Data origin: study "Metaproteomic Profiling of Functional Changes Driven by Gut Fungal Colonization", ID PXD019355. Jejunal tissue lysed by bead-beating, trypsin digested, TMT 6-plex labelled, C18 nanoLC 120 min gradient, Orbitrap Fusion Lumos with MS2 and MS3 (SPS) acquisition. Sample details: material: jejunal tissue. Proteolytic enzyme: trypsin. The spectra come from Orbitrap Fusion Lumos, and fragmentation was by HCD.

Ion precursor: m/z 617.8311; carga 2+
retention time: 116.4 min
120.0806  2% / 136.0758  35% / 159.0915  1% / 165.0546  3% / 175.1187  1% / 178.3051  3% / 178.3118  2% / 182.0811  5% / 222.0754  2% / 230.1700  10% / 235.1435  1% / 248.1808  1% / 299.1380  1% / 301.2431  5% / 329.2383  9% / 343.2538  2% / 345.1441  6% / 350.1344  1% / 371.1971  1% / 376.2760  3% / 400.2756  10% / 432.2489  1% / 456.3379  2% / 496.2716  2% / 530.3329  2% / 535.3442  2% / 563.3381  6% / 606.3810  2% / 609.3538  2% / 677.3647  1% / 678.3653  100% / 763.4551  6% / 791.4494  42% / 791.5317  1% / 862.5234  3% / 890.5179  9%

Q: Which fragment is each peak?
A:
  182.08 y1
  345.14 y2
  329.24 b1
  400.28 b2
  563.34 b3
  678.37 b4
  791.45 b5
  890.52 b6
  301.24 a1
  535.34 a3
  763.46 a5
  862.52 a6
  350.13 internal AYD
  136.08 Y immonium
  230.17 whole tag

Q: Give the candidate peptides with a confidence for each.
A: (+229.16)-VAYDLVYY
Estimated confidence: 0.99

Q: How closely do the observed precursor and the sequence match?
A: Theoretical m/z 617.8315; mass error -0.6 ppm.

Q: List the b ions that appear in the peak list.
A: b1, b2, b3, b4, b5 and b6.

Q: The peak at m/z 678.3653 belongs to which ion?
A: The signal at m/z 678.3653 is annotated b4: the first 4 residues (VAYD), charge 1+.

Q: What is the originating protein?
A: Mucin-2 (Fcgbp, E9Q9C6), residues 950 to 957.